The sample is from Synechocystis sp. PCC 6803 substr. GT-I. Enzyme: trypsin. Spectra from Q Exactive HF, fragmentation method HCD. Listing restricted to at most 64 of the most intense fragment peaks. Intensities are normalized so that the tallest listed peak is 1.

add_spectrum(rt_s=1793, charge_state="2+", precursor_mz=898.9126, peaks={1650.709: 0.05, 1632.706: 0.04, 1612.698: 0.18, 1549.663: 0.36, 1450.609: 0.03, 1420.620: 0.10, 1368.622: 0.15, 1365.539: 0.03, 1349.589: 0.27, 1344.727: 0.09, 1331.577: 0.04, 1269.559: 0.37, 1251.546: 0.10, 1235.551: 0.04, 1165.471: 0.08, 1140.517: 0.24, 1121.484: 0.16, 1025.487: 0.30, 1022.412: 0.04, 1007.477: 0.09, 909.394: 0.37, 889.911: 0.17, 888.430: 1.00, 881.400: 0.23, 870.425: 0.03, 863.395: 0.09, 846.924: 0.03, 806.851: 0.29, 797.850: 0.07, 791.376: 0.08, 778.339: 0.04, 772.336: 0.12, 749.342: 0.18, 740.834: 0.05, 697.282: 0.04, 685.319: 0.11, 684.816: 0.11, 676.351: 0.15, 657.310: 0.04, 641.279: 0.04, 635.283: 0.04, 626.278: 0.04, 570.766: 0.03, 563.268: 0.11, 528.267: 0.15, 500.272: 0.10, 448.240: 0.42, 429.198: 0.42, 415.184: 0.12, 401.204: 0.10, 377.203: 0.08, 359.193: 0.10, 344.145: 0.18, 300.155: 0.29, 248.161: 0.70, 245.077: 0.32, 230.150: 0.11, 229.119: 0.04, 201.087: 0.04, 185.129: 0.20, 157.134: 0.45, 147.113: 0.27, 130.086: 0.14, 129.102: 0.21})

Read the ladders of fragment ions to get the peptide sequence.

Precursor (2+) at m/z 898.9126: neutral mass 1795.811 Da.

y-ion ladder, read starting at the C-terminus, from H2O plus a proton (19.018):
y1 147.113: +128.095 = K
y2 248.161: +101.048 = T
y3 377.203: +129.042 = E
y4 448.240: +71.037 = A
y5 563.268: +115.028 = D
y6 676.351: +113.083 = L/I
y7 791.376: +115.025 = D
y8 888.430: +97.054 = P
y9 1025.487: +137.057 = H
y10 1140.517: +115.030 = D
y11 1269.559: +129.042 = E
y12 1368.622: +99.063 = V
y14 1612.698: +244.076 = a gap that could be D + E, or M(+15.99) + P
Interval from the last y ion to the full peptide (MH+): 184.12 = a gap that could be A + L/I

b ladder, read from the N-terminal end, beginning with a proton (1.007):
b2 185.129: +184.122 = a gap that could be A + L/I
b3 300.155: +115.026 = D
b4 429.198: +129.043 = E
b5 528.267: +99.069 = V
b6 657.310: +129.043 = E
b7 772.336: +115.026 = D
b8 909.394: +137.058 = H
b10 1121.484: +212.090 = a gap that could be D + P
b12 1349.589: +228.105 = a gap that could be D + L/I, or E + V, or M + P, or N + N
b13 1420.620: +71.031 = A
b14 1549.663: +129.043 = E
b15 1650.709: +101.046 = T
The gap from the last b ion to the whole peptide (MH+, less water) is 128.10, which corresponds to K

Together the steps give (184.122 Da)DEVEDHPDLDAETK, with each open stretch written as its mass. Mass does not tell L from I, so L stands for either.

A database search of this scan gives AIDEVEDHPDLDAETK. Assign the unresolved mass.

AI weighs 184.121, for the gap of 184.122.
Whole peptide: calculated 1795.811 Da, measured 1795.811.

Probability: 99%
Fragment assignments: 888.430 [y_8], 248.161 [y_2], 157.134 [a_2], 448.240 [y_4], 429.198 [b_4], 1269.559 [y_11], 909.394 [b_8], 1549.663 [b_14], 245.077 [internal DE], 1025.487 [y_9], 300.155 [b_3], 806.851 [y_14(2+)], 1349.589 [b_12], 147.113 [y_1], 1140.517 [y_10], 881.400 [a_8], 129.102 [y_1-18], 185.129 [b_2], 344.145 [internal DEV], 749.342 [y_13(2+)], 1612.698 [y_14], 889.911 [parent-18(2+)], 1121.484 [b_10], 528.267 [b_5], 1368.622 [y_12], 676.351 [y_6], 130.086 [y_1-17], 772.336 [b_7], 415.184 [internal DLDA], 230.150 [y_2-18], 563.268 [y_5], 685.319 [y_12(2+)+i], 684.816 [y_12(2+)], 1420.620 [b_13], 1251.546 [y_11-18], 359.193 [y_3-18], 500.272 [a_5], 401.204 [a_4], 1007.477 [y_9-18], 863.395 [y_15(2+)], 377.203 [y_3], 791.376 [y_7], 797.850 [y_14-18(2+)], 1650.709 [b_15], 229.119 [internal ID], 641.279 [internal PDLDAE], 1632.706 [b_15-18], 657.310 [b_6], 635.283 [y_11(2+)], 201.087 [internal AE], 626.278 [y_11-18(2+)], 1331.577 [b_12-18], 870.425 [y_8-18], 570.766 [y_10(2+)]